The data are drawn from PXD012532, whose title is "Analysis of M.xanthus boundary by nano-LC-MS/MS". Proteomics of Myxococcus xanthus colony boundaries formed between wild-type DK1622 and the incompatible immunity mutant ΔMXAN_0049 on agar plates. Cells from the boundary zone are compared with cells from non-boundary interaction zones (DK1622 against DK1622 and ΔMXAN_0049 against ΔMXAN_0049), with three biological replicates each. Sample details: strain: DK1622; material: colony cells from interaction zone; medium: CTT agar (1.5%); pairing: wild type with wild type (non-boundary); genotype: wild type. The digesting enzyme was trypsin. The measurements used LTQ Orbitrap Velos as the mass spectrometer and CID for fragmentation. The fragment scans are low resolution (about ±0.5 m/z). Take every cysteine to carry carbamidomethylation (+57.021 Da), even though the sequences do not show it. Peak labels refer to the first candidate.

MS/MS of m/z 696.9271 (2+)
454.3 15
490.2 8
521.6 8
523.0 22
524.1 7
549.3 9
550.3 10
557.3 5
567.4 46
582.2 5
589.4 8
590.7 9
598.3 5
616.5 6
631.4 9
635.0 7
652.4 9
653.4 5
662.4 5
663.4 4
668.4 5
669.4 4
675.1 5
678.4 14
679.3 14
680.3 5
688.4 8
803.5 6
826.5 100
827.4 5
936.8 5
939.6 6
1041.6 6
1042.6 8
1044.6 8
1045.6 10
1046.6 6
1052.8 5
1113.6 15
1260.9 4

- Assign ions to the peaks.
  y(6)	616.5
y(8)	826.5
y(9)	939.6
y(10)	1052.8
y(11)^2	590.7
b(4)	454.3
b(5)	567.4
b(10)	1046.6
y(6)-18	598.3
b(5)-18	549.3
b(5)-17	550.3
y(8) 13C	827.4

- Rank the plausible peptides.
  VIQLLPLPDGTVK
Confidence: near certain